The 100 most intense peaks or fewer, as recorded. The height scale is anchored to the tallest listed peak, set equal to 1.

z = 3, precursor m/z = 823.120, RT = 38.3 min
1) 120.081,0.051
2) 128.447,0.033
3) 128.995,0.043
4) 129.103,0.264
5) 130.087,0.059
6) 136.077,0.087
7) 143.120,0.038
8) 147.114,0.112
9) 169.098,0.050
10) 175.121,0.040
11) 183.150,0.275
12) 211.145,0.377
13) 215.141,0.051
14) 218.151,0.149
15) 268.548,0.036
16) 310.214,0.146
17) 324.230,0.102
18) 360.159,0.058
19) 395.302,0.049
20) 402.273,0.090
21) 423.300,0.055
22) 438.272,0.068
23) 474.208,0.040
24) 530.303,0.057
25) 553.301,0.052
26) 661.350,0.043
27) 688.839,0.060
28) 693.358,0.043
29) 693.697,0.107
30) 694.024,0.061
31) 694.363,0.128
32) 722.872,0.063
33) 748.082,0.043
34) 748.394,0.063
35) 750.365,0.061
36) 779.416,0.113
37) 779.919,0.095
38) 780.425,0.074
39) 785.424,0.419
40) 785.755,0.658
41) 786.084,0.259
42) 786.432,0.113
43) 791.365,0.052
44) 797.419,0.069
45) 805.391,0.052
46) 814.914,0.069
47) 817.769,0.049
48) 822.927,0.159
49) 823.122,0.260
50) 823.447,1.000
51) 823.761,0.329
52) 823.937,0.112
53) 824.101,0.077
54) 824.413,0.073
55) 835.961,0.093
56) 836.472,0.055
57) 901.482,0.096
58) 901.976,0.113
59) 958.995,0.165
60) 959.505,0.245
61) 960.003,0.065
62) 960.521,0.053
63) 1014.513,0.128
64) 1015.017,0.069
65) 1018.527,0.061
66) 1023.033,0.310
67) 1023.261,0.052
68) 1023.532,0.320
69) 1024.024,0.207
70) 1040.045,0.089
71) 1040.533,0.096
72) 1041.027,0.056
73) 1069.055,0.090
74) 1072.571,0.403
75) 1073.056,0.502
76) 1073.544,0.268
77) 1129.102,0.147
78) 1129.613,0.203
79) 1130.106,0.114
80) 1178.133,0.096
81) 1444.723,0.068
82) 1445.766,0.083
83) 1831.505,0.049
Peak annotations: 129.10 = y1-H2O, 130.09 = y1-NH3, 147.11 = y1, 183.15 = a2, 211.15 = b2, 218.15 = y2, 310.21 = internal-PIV, 324.23 = b3, 360.16 = internal-DMI, 395.30 = a4, 402.27 = y4, 423.30 = b4, 438.27 = internal-PIVQ, 474.21 = internal-VQDM, 553.30 = internal-PIVQD, 722.87 = y13++, 779.42 = y14++, 779.92 = y14++ iso1, 780.43 = y14++ iso2, 785.42 = y7-NH3, 786.43 = y7-NH3 iso1, 797.42 = b7, 823.12 = precursor+++, 835.96 = y15++, 901.48 = y16++, 959.00 = y17++, 959.51 = y17++ iso1, 960.00 = y17++ iso2, 1014.51 = y18-NH3++, 1015.02 = y18-NH3++ iso1, 1018.53 = y9, 1023.03 = y18++, 1023.53 = y18++ iso1, 1069.06 = b19++, 1072.57 = y19++, 1129.10 = y20++, 1129.61 = y20++ iso1, 1130.11 = y20++ iso2
First choice: IPIVQDMILAQNLSEREDALAK (99%)
Mods: none
Chemical formula: C107H183N29O35S
Calculated mass: 2466.3152 Da
Bonds covered: 13 of 21
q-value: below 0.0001
From protein: Pyruvate, phosphate dikinase (DEACI_1288, A0A8S0X7P4)
Position in protein: 568-589
Measured neutral mass: 2466.338 Da

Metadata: Sample source (organism): Acididesulfobacillus acetoxydans. The sample: strain: DSM 29876; material: cells; medium: anoxic basal medium with glycerol and yeast extract; time: mid-exponential phase; treatment: nitrate as electron acceptor (20 mM nitrate). Proteins were subjected to digestion with trypsin. The mass spectrometer used was Orbitrap Exploris 480, with HCD as the fragmentation method.